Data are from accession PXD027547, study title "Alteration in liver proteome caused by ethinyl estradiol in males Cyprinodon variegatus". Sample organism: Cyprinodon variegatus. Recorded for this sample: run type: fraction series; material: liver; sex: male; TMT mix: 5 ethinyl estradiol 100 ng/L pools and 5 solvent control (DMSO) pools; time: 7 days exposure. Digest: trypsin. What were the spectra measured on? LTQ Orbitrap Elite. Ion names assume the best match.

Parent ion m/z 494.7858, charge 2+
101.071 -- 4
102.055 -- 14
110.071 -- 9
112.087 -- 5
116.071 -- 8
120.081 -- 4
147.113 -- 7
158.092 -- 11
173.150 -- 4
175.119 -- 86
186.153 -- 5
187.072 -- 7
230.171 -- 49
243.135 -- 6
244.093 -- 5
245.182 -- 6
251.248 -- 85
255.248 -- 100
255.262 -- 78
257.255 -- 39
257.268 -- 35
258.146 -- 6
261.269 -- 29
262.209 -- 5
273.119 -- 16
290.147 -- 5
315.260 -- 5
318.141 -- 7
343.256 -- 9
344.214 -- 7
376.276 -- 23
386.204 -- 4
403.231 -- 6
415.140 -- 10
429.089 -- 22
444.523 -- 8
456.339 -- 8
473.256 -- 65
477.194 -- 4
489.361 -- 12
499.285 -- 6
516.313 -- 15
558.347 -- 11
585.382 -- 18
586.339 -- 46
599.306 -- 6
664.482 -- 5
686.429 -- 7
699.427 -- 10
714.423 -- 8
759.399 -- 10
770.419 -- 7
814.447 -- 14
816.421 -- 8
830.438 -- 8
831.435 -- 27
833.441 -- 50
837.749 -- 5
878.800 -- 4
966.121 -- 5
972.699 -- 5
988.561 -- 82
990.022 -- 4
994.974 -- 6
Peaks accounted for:
  102.055 immonium E
  112.087 immonium R-NH3
  158.092 y1-NH3
  175.119 y1
  230.171 intact tag
  273.119 y2-NH3
  290.147 y2
  344.214 b2
  386.204 y3-NH3
  403.231 y3
  473.256 b3
  499.285 y4-NH3
  516.313 y4
  558.347 a4
  586.339 b4
  699.427 b5
  814.447 b6
  988.561 precursor
Assignment: [TMT6plex]-GGELLDR
Match probability: 90%
Chemical formula: C39[13C]4H74N11[15N]O14; Theoretical neutral mass: 987.5552 Da; Backbone bonds with an ion: 5 of 6; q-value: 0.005; Observed mass: 987.557 Da; Residues whose order the peaks leave open: G1-G2